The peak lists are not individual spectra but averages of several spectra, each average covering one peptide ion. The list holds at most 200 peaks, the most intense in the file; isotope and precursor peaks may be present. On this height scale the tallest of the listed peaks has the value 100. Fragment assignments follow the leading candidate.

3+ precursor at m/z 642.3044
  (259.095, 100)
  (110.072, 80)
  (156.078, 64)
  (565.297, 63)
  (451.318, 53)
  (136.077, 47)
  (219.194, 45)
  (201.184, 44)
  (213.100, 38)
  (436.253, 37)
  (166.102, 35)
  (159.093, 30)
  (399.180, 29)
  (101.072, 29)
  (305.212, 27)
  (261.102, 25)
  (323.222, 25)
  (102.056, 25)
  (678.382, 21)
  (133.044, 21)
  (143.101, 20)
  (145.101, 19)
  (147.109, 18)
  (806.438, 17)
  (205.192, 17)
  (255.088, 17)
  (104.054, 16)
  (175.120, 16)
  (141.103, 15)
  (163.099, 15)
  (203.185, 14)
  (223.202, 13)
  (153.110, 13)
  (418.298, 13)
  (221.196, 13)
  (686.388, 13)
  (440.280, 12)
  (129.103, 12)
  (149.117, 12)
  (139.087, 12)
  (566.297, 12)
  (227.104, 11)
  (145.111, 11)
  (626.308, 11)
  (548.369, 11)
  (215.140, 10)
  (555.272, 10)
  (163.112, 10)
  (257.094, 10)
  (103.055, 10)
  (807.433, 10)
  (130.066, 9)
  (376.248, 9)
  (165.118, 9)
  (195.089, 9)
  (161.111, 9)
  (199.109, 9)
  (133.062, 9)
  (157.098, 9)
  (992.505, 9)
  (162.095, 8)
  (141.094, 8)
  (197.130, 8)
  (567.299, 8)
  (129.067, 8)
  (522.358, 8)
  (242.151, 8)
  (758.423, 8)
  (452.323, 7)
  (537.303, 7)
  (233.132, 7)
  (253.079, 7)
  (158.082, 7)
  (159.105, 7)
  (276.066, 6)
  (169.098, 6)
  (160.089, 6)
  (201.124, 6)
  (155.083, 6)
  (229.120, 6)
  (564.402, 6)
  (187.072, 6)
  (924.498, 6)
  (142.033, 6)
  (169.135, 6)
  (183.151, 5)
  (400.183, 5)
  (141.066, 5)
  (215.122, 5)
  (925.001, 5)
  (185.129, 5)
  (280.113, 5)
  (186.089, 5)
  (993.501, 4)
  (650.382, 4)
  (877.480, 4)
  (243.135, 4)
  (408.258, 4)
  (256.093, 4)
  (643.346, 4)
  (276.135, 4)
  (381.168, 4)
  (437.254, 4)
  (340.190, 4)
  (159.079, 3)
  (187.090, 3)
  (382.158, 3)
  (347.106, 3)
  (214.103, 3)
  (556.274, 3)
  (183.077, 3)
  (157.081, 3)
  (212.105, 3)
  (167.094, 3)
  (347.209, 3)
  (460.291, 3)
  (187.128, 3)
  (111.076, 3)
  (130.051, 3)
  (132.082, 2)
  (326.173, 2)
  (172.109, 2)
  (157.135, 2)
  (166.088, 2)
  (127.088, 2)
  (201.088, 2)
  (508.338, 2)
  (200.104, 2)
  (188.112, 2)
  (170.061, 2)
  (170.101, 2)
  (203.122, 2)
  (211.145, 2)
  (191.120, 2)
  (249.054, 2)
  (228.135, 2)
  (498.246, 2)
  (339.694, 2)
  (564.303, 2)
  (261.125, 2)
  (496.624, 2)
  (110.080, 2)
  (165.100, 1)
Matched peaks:
156.08 → y1
213.10 → y2
399.18 → y3
498.25 → y4
555.27 → y5
626.31 → y6
436.25 → b1
565.30 → b2
678.38 → b3
806.44 → b4
877.48 → b5
992.51 → b6
195.09 → y2-H2O
381.17 → y3-H2O
408.26 → a1
537.30 → a2
650.38 → a3
228.14 → internal-AGV
276.14 → internal-FAG
347.11 → internal-ADC(+57.02)
101.07 → Imm-Q
102.06 → Imm-E
104.05 → Imm-M
110.07 → Imm-H
133.04 → Imm-C(cam)
159.09 → Imm-W
305.21 → tag ion
111.08 → Imm-H 13C
157.08 → y1 13C
214.10 → y2 13C
400.18 → y3 13C
437.25 → b1 13C
556.27 → y5 13C
566.30 → b2 13C
567.30 → b2 13C2
807.43 → b4 13C
993.50 → b6 13C
Ranked matches:
1) (+304.21)-MELQADC(+57.02)FAGVWGH	near certain, 99%
PTMs: an iTRAQ 8-plex tag on the N-terminus and carbamidomethylation on C7
Intensity explained: 37%
Bond coverage: 12 of 13
Protein's organism: Escherichia coli
Order taken from the database: C7-F8

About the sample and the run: The sample was taken from Escherichia coli. Frag. method: HCD.